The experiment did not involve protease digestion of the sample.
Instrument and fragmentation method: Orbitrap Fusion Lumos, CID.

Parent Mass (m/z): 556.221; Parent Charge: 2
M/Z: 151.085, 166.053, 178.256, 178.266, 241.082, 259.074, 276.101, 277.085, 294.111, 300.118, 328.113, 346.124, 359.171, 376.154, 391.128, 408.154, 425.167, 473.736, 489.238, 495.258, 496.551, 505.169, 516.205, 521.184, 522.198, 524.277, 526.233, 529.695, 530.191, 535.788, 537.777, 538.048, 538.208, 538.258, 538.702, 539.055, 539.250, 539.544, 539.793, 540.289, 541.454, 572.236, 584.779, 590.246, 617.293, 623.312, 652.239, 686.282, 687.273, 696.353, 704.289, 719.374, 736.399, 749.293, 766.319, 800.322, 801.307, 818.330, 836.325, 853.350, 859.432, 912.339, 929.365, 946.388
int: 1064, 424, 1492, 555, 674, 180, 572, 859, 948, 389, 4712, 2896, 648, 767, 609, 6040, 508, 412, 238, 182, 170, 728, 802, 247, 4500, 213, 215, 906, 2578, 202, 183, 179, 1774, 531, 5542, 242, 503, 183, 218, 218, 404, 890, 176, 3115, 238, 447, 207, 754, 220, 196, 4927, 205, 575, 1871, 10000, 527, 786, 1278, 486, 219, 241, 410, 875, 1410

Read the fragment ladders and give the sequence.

Neutral mass 1110.427 Da (precursor m/z 556.221, 2+).

The y ions, taken from the C-terminus, build up from water plus a proton (19.018):
y1 166.053: +147.035 = M(+15.99)
y2 294.111: +128.058 = Q
y3 408.154: +114.043 = N
y4 522.198: +114.044 = N
y6 766.319: +244.121 = maybe F + P, or L/I + M; order not shown
y7 853.350: +87.031 = S
The gap from the last y ion to the whole peptide (MH+) is 258.08, which corresponds to maybe E + E

From the N-terminus, the b series, with one proton (1.007) as its origin:
b 346.124: +345.117 = residues not identified by this step
b 590.246: +244.122 = maybe F + P, or L/I + M; order not shown
b 704.289: +114.043 = N
b 818.330: +114.041 = N
b 946.388: +128.058 = Q
Subtracting water and the last b ion from MH+: 147.04 = M(+15.99)

So far the sequence reads [258.08 Da]S[244.122 Da]NNQM[+15.9949], with masses in place of the unread parts.

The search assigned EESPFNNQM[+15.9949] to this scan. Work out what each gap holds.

The gap of 258.08 is EE, calculated 258.085.
The gap of 244.122 is PF, calculated 244.121.
Total: 1110.429 Da calculated, 1110.427 Da from the precursor.

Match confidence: almost certain
Fragment annotation:
y1	166.053
y2	294.111
y3	408.154
y4	522.198
y6	766.319
y7	853.350
b3	346.124
b5	590.246
b6	704.289
b7	818.330
b8	946.388
y2-H2O	276.101
y2-NH3	277.085
y3-NH3	391.128
y4-NH3	505.169
y5-NH3	652.239
y6-NH3	749.293
y7-NH3	836.325
b2-H2O	241.082
b3-H2O	328.113
b4-H2O	425.167
b5-H2O	572.236
b6-H2O	686.282
b7-H2O	800.322
b7-NH3	801.307
b8-NH3	929.365
PFN internal	359.171